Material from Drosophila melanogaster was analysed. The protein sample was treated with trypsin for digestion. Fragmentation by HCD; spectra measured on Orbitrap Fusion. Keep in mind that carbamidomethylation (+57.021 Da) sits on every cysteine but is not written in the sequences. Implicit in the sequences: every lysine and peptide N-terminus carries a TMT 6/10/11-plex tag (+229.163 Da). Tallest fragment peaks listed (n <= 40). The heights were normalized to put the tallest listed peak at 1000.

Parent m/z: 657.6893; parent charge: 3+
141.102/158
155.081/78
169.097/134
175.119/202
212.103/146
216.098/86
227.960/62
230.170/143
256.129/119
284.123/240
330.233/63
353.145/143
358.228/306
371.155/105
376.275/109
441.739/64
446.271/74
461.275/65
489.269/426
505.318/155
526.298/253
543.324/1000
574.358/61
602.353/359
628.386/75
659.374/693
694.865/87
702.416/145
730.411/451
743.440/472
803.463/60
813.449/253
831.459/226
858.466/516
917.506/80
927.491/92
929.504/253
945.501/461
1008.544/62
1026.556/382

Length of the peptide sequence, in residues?
17 amino acid residues.

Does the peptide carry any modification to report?
No modifications to list.

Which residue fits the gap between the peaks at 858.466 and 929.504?
A residue mass of 71.037, that of alanine (A), matches the observed gap of 71.038.

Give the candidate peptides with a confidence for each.
QMLGATNPADSLPGTIR - confident, 99%

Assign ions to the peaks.
141.10 [int PA-CO] | 155.08 [int PG] | 169.10 [int PA] | 175.12 [y(1)] | 212.10 [int NP] | 216.10 [int TN] | 230.17 [cleaved tag] | 256.13 [int PGT] | 284.12 [int PAD] | 330.23 [a(1)] | 358.23 [b(1)] | 371.16 [int PADS] | 446.27 [y(4)] | 461.28 [a(2)] | 489.27 [b(2)] | 526.30 [y(5)-NH3] | 543.32 [y(5)] | 574.36 [a(3)] | 602.35 [b(3)] | 659.37 [b(4)] | 702.42 [a(5)] | 730.41 [b(5)] | 743.44 [y(7)] | 803.46 [a(6)] | 813.45 [b(6)-H2O] | 831.46 [b(6)] | 858.47 [y(8)] | 917.51 [a(7)] | 927.49 [b(7)-H2O] | 929.50 [y(9)] | 945.50 [b(7)] | 1008.54 [y(10)-H2O] | 1026.56 [y(10)]

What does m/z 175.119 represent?
The signal at m/z 175.119 is annotated y(1): the last residue (R), charge 1+.

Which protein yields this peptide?
Nucleoside diphosphate kinase (awd, P08879), residues 90 to 106.

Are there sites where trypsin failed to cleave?
Zero missed sites.